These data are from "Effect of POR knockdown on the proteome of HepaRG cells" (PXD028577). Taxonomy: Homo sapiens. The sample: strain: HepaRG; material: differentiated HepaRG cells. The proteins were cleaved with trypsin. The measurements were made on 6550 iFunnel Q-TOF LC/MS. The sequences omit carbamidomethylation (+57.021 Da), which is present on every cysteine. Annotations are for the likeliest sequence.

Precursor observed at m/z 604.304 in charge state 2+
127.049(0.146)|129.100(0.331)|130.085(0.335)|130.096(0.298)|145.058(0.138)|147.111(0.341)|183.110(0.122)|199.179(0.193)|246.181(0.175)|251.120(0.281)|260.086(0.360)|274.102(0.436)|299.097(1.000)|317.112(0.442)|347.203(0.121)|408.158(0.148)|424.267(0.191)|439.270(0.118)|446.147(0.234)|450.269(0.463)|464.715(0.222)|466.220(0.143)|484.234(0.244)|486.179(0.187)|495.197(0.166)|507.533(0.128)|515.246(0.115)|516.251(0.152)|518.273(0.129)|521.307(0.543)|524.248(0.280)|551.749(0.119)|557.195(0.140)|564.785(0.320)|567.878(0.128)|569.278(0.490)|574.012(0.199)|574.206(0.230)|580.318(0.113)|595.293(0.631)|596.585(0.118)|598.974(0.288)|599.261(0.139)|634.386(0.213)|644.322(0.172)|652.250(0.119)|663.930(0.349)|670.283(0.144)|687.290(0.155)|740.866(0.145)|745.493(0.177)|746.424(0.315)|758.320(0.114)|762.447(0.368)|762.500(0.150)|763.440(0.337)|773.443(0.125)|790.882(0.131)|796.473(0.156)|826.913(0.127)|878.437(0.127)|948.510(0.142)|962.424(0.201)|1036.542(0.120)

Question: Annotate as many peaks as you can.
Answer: 147.111 y1; 246.181 y2; 450.269 y4; 521.307 y5; 634.386 y6; 762.447 y7; 948.510 y9; 518.273 y10 2+; 260.086 b3; 317.112 b4; 446.147 b5; 574.206 b6; 687.290 b7; 758.320 b8; 962.424 b10; 129.100 y1-H2O; 130.085 y1-NH3; 299.097 b4-H2O; 145.058 a2; 595.293 precursor-H2O 2+; 274.102 int SGE

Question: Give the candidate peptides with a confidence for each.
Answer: GDSGEQIAGFVK
ID confidence: almost certain
Next best: none

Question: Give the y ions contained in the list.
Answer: y1, y2, y4, y5, y6, y7, y9 and y10.